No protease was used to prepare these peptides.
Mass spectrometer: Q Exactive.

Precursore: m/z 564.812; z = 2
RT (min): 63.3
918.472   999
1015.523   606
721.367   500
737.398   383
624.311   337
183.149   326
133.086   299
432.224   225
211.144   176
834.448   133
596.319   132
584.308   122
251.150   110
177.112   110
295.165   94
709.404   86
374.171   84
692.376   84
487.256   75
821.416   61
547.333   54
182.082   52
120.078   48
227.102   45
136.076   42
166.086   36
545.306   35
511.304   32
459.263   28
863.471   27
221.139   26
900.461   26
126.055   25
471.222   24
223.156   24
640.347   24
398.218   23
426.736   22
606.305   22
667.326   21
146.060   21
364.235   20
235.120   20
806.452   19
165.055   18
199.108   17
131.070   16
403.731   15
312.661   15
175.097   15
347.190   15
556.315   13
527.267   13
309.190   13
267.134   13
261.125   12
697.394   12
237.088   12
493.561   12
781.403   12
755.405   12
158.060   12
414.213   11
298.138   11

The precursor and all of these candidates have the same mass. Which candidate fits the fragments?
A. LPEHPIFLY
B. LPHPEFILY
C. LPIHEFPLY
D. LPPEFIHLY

D = LPPEFIHLY.

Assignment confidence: 99%
What each peak is: 182.082 [y1], 295.165 [y2], 432.224 [y3], 545.306 [y4], 692.376 [y5], 821.416 [y6], 918.472 [y7], 1015.523 [y8], 211.144 [b2], 584.308 [b5], 697.394 [b6], 834.448 [b7], 414.213 [y3-H2O], 900.461 [y7-H2O], 183.149 [a2], 556.315 [a5], 806.452 [a7], 199.108 [PE-CO internal], 223.156 [IH-CO internal], 227.102 [PE internal], 251.150 [IH internal], 364.235 [IHL internal], 374.171 [PEF internal], 398.218 [FIH internal], 471.222 [PPEF internal], 487.256 [PEFI internal], 511.304 [FIHL internal], 624.311 [PEFIH internal], 721.367 [PPEFIH internal], 737.398 [PEFIHL internal], 136.076 [immonium Y]